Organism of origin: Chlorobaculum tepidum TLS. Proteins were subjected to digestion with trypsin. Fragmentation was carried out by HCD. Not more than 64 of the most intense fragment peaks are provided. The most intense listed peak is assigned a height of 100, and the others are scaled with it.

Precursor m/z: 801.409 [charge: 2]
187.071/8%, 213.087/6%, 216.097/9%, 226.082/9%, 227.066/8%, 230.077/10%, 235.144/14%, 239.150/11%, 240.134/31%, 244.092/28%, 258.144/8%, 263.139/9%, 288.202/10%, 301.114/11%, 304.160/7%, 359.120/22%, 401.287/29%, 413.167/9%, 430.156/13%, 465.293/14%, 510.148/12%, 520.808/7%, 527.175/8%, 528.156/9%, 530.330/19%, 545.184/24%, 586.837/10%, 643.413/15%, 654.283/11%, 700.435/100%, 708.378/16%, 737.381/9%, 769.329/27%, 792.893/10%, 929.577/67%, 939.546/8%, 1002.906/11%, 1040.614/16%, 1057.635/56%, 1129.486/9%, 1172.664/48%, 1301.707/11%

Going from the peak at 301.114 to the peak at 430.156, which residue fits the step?
Taking the difference yields 129.042, in agreement with glutamate (E), residue mass 129.043.

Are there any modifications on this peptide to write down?
No, nothing to report.

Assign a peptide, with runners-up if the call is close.
#1 ADNEDQKTGIEIIR	99%

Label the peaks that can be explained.
m/z 288.202: y(2)
m/z 401.287: y(3)
m/z 530.330: y(4)
m/z 643.413: y(5)
m/z 700.435: y(6)
m/z 929.577: y(8)
m/z 465.293: y(8)(2+)
m/z 1057.635: y(9)
m/z 1172.664: y(10)
m/z 586.837: y(10)(2+)
m/z 1301.707: y(11)
m/z 708.378: y(12)(2+)
m/z 187.071: b(2)
m/z 301.114: b(3)
m/z 430.156: b(4)
m/z 545.184: b(5)
m/z 1040.614: y(9)-NH3
m/z 520.808: y(9)-NH3(2+)
m/z 527.175: b(5)-H2O
m/z 528.156: b(5)-NH3
m/z 792.893: p-NH3(2+)
m/z 216.097: int. NE-CO
m/z 226.082: int. NE-H2O
m/z 230.077: int. DN
m/z 244.092: int. NE
m/z 359.120: int. DNE

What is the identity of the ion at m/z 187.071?
The m/z 187.071 peak is b(2), meaning the first 2 residues (AD), charge 1+.

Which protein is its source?
Chaperonin GroEL (groEL, Q8KF02), residues 431 to 444.

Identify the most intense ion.
m/z 700.435 is identified as y(6), representing the last 6 residues (GIEIIR), charge 1+.

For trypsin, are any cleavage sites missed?
Missed sites: 1, after K7.